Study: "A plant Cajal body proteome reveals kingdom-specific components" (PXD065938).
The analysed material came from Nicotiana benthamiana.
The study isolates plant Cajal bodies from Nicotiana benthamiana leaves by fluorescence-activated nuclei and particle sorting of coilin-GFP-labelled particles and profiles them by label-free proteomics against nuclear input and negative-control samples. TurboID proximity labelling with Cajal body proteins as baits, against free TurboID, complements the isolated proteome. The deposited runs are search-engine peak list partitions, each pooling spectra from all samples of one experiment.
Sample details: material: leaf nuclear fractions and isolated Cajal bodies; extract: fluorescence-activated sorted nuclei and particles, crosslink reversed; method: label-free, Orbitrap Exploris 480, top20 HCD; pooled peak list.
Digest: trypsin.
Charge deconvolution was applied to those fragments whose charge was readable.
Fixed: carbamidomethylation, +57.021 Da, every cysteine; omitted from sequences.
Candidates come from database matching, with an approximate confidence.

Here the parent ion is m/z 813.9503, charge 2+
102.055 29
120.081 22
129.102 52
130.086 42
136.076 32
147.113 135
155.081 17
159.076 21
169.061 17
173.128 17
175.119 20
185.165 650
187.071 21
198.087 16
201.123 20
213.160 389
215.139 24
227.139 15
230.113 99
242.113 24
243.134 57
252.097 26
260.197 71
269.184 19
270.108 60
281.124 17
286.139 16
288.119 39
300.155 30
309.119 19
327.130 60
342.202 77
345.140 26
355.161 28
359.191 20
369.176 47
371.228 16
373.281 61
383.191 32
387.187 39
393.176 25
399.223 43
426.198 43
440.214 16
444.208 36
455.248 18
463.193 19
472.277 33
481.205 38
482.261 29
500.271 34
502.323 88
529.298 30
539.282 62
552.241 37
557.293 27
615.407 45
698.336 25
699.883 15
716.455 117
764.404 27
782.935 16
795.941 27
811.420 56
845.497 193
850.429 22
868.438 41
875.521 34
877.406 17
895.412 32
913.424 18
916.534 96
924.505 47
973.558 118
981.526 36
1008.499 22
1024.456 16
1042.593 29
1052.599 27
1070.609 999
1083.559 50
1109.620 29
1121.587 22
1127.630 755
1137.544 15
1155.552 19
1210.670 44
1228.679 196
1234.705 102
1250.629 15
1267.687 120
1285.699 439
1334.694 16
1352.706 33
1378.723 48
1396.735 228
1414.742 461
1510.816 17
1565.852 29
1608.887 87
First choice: VIEGTGPGAETIELIK 99%
Elemental formula: C72H123N17O25 | Monoisotopic mass: 1625.8876 Da | Mass error: -1.0 ppm | Cleavages seen: 14 of 15 | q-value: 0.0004 | Residues the ladder does not order: V1-I2
Peak identities: 102.055 (immonium E), 129.102 (y1-H2O), 130.086 (y1-NH3), 147.113 (y1), 155.081 (int GP), 159.076 (int GT), 169.061 (int EG-H2O), 185.165 (a2), 187.071 (int EG), 213.160 (b2), 215.139 (int TI), 243.134 (int IE), 260.197 (y2), 270.108 (int EGT-H2O), 288.119 (int EGT), 300.155 (int IEG), 342.202 (b3), 345.140 (int EGTG), 355.161 (int PGAE), 371.228 (a4), 373.281 (y3), 399.223 (b4), 472.277 (a5), 482.261 (b5-H2O), 500.271 (b5), 502.323 (y4), 529.298 (a6), 539.282 (b6-H2O), 557.293 (b6), 615.407 (y5), 716.455 (y6), 845.497 (y7), 916.534 (y8), 973.558 (y9), 1052.599 (y10-H2O), 1070.609 (y10), 1109.620 (y11-H2O), 1127.630 (y11), 1210.670 (y12-H2O), 1228.679 (y12), 1267.687 (y13-H2O), 1285.699 (y13), 1396.735 (y14-H2O), 1414.742 (y14)